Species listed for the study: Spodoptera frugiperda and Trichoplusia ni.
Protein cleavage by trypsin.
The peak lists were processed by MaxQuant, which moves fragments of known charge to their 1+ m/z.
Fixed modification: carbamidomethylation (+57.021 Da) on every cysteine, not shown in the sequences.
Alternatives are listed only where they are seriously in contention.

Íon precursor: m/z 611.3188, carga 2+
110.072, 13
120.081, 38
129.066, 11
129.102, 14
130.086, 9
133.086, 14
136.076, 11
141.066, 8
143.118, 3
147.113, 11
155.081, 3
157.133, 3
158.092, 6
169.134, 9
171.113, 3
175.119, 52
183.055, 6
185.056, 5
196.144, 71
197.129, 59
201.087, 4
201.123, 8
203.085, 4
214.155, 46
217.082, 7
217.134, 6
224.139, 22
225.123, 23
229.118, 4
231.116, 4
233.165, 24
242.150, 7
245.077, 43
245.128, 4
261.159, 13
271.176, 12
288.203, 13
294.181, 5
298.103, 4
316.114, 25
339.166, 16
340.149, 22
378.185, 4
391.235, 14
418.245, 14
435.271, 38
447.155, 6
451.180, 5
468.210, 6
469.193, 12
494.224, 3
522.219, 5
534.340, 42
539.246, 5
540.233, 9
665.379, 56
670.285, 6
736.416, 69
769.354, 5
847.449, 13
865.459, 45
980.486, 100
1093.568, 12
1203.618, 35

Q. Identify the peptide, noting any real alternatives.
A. QLDEAMVFLR - near certain, 99%

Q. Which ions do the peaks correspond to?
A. y1 +R 175.119, y2 +L 288.203, y3 +F 435.271, y4 +V 534.340, y5 +M 665.379, y6 +A 736.416, y7 +E 865.459, y8 +D 980.486, y9 +L 1093.568, b2 +QL 242.150, y1-NH3 158.092, y2-NH3 271.176, y3-NH3 418.245, y7-H2O 847.449, b2-H2O 224.139, b2-NH3 225.123, b3-H2O 339.166, b3-NH3 340.149, b4-H2O 468.210, b4-NH3 469.193, b5-H2O 539.246, b5-NH3 540.233, b6-H2O 670.285, b7-H2O 769.354, a2 214.155, internal-EA 201.087, internal-LD-CO 201.123, internal-AM 203.085, internal-DE-CO 217.082, internal-LD 229.118, internal-MV 231.116, internal-FL-CO 233.165, internal-DE 245.077, internal-FL 261.159, internal-DEA-H2O 298.103, internal-DEA 316.114, internal-MVF 378.185, internal-DEAM 447.155, Imm-F 120.081